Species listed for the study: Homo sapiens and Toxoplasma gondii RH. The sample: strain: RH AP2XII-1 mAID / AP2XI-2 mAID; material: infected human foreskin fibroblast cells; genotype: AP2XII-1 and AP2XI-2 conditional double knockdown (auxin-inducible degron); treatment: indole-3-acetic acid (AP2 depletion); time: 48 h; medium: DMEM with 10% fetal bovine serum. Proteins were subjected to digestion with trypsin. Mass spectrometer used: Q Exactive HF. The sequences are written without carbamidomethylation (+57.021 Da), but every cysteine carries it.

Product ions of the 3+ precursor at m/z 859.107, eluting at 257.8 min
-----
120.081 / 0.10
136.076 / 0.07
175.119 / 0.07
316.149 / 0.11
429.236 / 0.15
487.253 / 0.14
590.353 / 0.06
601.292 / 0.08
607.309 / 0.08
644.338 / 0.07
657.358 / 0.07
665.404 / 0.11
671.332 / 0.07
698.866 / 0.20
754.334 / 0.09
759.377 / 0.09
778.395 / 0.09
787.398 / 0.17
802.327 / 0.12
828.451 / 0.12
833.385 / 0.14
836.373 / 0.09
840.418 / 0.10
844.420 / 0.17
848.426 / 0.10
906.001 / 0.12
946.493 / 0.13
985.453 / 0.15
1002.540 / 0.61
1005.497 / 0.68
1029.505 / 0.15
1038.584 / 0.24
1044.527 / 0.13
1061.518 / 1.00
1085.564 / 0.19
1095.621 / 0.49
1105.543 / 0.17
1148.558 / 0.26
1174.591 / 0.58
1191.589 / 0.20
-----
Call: VGVPVLGVVENM(+15.99)SSSVFASVNPDGAK
Chance of being right: 60%
What each peak is: 487.253 is y5, 601.292 is y6, 787.398 is y8, 1005.497 is y10, 1191.589 is y12, 840.418 is y9-H2O, 1174.591 is y12-NH3, 120.081 is imm(F)